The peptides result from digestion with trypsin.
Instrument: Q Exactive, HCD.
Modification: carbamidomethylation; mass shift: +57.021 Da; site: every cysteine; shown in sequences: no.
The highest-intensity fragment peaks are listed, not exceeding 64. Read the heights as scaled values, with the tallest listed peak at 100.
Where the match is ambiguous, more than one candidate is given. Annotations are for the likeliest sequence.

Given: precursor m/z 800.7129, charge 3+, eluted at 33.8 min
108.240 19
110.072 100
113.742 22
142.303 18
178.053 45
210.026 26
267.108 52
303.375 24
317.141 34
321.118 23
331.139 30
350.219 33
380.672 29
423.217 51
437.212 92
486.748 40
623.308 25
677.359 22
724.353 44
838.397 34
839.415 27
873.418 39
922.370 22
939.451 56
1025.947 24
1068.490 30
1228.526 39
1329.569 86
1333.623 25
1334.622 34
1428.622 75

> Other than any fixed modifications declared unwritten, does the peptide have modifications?
No modification to report.

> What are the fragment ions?
y(5) = 623.308; y(6) +T = 724.353; y(7) +N = 838.397; y(8) +T = 939.451; y(9) +E = 1068.490; y(10) +C = 1228.526; y(11) +T = 1329.569; y(12) +V = 1428.622; y(18)^2+ = 1025.947; b(3) +VLH = 350.219; b(8) = 873.418; b(8)^2+ = 437.212; b(9)^2+ +V = 486.748; internal HE = 267.108; imm H = 110.072

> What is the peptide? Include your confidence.
VLHEAEGHVVTCETNTGEVYR, near certain

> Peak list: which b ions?
b3, b8 and b9.

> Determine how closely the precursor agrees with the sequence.
The theoretical m/z is 800.7131, which gives an error of -0.3 ppm.